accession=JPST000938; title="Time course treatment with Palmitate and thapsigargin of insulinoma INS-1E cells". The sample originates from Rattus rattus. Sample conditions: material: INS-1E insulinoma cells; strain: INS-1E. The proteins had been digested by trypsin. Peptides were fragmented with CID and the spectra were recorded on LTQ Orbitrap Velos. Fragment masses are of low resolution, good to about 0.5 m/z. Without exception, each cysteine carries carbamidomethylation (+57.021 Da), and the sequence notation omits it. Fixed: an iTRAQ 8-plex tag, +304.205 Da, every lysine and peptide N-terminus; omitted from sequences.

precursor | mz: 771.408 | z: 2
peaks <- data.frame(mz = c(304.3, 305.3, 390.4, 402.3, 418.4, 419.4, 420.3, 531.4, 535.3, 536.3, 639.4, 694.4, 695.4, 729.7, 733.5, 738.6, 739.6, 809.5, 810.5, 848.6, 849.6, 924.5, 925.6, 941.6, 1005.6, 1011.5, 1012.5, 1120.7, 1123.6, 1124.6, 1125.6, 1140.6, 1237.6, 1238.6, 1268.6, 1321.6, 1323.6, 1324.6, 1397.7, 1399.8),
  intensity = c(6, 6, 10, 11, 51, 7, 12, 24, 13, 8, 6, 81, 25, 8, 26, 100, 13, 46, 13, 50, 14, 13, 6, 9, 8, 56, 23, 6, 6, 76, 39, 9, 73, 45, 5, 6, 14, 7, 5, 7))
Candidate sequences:
- LLSDDYEQVR (confident, 99%)
PTMs: only the fixed ones
Chemical formula: C60[13C]7H108N17[15N]O23
Calculated monoisotopic mass: 1540.8040 Da
Bond coverage: 7 of 9
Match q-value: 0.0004
Observed mass: 1540.801 Da
Order not fixed by the main ion series: Y6-E7, V9-R10
Interpreted peaks: 402.3 [y3]; 694.4 [y5]; 809.5 [y6]; 924.5 [y7]; 1011.5 [y8]; 1124.6 [y9]; 418.4 [b1]; 733.5 [b4]; 848.6 [b5]; 1140.6 [b7]; 1268.6 [b8]; 1123.6 [b7-NH3]; 390.4 [a1]; 531.4 [b2 or y4]; 419.4 [b1 M+1]; 695.4 [y5 M+1]; 810.5 [y6 M+1]; 849.6 [b5 M+1]; 925.6 [y7 M+1]; 1012.5 [y8 M+1]; 1125.6 [y9 M+1]